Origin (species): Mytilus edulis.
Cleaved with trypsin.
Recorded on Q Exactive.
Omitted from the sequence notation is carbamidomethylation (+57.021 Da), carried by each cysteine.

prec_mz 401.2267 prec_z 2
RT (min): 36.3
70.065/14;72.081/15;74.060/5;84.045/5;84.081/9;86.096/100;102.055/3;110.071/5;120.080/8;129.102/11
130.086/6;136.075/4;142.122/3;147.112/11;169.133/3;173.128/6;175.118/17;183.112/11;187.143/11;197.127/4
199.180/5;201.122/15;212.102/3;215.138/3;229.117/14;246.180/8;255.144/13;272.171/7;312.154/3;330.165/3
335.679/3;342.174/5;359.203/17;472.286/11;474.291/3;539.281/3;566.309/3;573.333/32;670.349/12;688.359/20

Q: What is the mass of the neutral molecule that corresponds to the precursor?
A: 800.439 Da, from (m/z − 1.00728) × 2.

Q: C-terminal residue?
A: Arginine, R.

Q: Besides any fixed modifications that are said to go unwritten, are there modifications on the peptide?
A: No, none.

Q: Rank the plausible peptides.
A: {"LDTLSPR": 0.99}

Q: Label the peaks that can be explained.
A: 70.065: Imm-P, 74.060: Imm-T, 86.096: Imm-L/I, 175.118: y1, 187.143: int(TL-28), 197.127: int(TL-18), 201.122: a2, 215.138: int(TL), 229.117: b2, 255.144: y2-17, 272.171: y2, 312.154: b3-18, 330.165: b3, 335.679: y6-18^2, 342.174: y3-17, 359.203: y3, 472.286: y4, 573.333: y5, 670.349: y6-18, 688.359: y6

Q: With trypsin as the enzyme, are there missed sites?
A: No missed cleavages.